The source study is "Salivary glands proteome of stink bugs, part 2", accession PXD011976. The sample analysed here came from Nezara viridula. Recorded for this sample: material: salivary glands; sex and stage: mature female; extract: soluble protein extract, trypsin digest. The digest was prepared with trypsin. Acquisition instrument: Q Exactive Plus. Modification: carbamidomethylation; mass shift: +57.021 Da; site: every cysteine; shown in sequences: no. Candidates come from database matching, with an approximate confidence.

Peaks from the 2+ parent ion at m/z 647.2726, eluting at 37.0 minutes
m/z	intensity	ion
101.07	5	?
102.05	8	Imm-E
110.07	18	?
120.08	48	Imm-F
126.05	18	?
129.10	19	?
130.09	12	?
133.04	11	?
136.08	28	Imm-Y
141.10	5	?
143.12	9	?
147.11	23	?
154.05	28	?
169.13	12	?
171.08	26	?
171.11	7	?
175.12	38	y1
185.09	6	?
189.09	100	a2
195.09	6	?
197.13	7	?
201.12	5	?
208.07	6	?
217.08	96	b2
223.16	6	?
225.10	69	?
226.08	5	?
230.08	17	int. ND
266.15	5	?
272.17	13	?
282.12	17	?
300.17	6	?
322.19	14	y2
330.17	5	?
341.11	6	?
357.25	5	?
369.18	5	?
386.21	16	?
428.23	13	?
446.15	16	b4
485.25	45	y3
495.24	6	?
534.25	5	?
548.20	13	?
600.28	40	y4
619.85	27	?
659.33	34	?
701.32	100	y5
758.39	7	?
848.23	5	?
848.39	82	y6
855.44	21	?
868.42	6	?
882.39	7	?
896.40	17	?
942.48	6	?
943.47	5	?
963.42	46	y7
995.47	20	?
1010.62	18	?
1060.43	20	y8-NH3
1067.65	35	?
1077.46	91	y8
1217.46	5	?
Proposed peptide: SENDFTDYFR (0.99)
Molecular formula: C57H76N14O21; Precursor error: -0.2 ppm; Intensity explained: 55%; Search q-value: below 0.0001; Protein match: Vitellogenin (NEZAVI_LOCUS272, A0A9P0H0L1); Position in protein: 1151-1160; Organism: Nezara viridula; Precursor neutral mass: 1292.531 Da
Looks chimeric with: KINFDNYVSPVCLPNR [z=3] - y3 386.21, y5 659.33, y6 758.39, y7 855.44, y8 942.48